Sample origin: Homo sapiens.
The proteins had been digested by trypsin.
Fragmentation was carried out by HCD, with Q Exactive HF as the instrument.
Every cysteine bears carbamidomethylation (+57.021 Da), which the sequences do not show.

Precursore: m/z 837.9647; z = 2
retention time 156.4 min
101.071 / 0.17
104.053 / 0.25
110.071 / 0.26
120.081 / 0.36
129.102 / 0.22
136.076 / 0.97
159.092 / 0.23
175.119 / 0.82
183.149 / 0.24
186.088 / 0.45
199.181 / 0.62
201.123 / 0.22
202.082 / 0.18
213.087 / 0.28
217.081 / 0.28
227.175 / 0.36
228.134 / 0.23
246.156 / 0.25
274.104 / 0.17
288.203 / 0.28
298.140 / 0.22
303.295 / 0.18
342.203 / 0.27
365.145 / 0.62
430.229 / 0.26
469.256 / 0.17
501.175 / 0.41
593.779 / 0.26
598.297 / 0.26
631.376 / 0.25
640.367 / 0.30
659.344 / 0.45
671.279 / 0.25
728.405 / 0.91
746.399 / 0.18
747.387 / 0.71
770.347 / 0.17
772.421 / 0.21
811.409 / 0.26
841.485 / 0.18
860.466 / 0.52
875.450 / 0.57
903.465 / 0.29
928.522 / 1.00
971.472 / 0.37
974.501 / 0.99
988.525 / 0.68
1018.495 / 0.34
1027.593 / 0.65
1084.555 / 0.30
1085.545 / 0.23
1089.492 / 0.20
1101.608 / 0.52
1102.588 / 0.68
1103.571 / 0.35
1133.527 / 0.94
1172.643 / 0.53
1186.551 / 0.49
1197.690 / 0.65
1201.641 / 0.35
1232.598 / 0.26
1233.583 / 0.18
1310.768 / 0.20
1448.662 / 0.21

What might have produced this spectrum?
1) NSYLGLVSLPAASVAGR - 99%

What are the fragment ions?
y1 (175.12), y8 (728.41), y9 (841.49), y10 (928.52), y11 (1027.59), y13 (1197.69), y14 (1310.77), b2 (202.08), b3 (365.15), y16-NH3^2 (772.42), internal-VAG (228.13), immonium Y (136.08)
Likely also present: LLDTVDDMLANDIAR, charge 2, m/z 837.92; its peaks: b2 (227.18), y2 (246.16), b3 (342.20), y6 (659.34), y8 (903.47), y9 (1018.50), y10 (1133.53), y11 (1232.60), y13 (1448.66)